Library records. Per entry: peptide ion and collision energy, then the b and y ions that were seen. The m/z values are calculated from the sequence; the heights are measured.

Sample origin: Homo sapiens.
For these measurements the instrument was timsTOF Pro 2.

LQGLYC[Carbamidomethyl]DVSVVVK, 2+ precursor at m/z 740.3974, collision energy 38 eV
905.476 ... 999 (y8)
531.350 ... 976 (y5)
735.349 ... 976 (b6)
299.171 ... 931 (b3)
630.419 ... 885 (y6)
745.445 ... 885 (y7)
1238.645 ... 885 (y11)
345.250 ... 795 (y3)
412.255 ... 795 (b4)
850.376 ... 636 (b7)
1068.539 ... 636 (y9)
1234.614 ... 590 (b11)
1181.623 ... 227 (y10)

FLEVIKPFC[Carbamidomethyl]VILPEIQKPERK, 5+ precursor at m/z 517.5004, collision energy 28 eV
562.825 ... 999 (y9 2+)
529.309 ... 675 (y4)
489.271 ... 621 (b4)
657.404 ... 297 (y5)
785.463 ... 270 (y6)

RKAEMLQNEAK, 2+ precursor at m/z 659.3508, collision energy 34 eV
356.240 ... 999 (b3)
589.294 ... 830 (y5)
857.466 ... 768 (b7)
962.461 ... 630 (y8)
347.193 ... 461 (y3)
485.283 ... 430 (b4)
1100.552 ... 430 (b9)
1033.498 ... 353 (y9)
616.324 ... 169 (b5)
729.408 ... 154 (b6)